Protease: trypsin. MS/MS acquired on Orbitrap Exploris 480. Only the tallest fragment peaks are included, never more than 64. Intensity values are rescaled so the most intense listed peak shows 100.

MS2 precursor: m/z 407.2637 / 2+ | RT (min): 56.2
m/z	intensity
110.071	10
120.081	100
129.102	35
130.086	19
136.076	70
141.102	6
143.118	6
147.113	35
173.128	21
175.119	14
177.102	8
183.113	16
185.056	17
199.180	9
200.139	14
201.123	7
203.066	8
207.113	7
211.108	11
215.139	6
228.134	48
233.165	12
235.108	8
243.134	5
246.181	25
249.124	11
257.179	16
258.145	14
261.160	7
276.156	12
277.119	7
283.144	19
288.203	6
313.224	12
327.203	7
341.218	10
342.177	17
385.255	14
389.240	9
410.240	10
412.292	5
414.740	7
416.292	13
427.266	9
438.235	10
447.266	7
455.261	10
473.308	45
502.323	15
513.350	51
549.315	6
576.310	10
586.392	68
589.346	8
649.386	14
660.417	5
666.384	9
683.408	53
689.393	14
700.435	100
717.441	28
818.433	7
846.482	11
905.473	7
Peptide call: INLGGIVK, probability 99%
PTMs: none
Chemical formula: C37H68N10O10
Calculated mass: 812.5120 Da
Bonds covered: 6 of 7
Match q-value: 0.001
Measured neutral mass: 812.513 Da
Fragment annotation: y1-H2O = 129.102 | y1-NH3 = 130.086 | y1 = 147.113 | a2 = 200.139 | b2-NH3 = 211.108 | b2 = 228.134 | y2 = 246.181 | a3 = 313.224 | internal-GGIV = 327.203 | b3 = 341.218 | internal-NLGG = 342.177 | a5 = 427.266 | b5-NH3 = 438.235 | b5 = 455.261 | y5 = 473.308 | y6 = 586.392 | y7-NH3 = 683.408 | y7 = 700.435